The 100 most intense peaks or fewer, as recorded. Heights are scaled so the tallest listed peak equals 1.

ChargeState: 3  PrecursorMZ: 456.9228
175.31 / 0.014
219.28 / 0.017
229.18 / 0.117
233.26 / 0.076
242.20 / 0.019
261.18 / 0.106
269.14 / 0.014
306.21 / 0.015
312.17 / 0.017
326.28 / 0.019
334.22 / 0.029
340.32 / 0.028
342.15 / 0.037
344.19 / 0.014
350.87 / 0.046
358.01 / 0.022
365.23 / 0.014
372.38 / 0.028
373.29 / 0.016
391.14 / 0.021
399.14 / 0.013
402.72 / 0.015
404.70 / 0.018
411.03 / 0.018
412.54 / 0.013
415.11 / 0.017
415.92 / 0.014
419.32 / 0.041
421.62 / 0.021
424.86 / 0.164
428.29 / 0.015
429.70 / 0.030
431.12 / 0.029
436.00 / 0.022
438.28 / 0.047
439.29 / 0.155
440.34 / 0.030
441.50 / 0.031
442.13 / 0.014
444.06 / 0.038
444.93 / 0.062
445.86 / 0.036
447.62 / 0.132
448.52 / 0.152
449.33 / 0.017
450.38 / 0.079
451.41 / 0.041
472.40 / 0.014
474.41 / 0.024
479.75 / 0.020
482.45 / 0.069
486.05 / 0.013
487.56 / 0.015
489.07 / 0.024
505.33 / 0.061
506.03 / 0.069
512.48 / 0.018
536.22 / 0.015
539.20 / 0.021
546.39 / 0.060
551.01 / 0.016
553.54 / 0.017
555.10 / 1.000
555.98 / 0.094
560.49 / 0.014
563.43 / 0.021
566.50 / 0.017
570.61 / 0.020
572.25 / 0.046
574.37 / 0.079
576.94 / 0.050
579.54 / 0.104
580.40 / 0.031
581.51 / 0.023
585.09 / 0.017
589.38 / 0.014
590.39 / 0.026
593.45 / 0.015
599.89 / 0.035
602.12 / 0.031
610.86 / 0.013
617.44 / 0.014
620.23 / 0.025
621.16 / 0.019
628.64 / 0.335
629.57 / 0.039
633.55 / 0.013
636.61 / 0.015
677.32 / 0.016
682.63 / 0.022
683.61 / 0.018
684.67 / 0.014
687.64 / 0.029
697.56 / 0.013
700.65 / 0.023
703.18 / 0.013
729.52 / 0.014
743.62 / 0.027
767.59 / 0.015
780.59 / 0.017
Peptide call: IFVNGAWVGIHR 99%
Backbone bonds with an ion: 4 of 11
Observed mass: 1367.747 Da
Stretches of unproven order: V3-N4, G5-V8, G9-R12
Assignments:
- b2, 261.18
- y8²⁺, 448.52
- b4, 474.41
- y4, 482.45
- y10²⁺, 555.10
- y11²⁺, 628.64

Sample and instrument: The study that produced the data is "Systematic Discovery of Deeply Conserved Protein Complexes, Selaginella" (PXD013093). The sample was taken from Selaginella moellendorffii. Recorded for this sample: run type: fraction series; material: green tissue; extract: native protein extract, size exclusion chromatography; fraction: SEC fraction 12. The digestion used trypsin. The mass spectrometer was Orbitrap Fusion Lumos. Fragment m/z values are accurate only to about 0.5.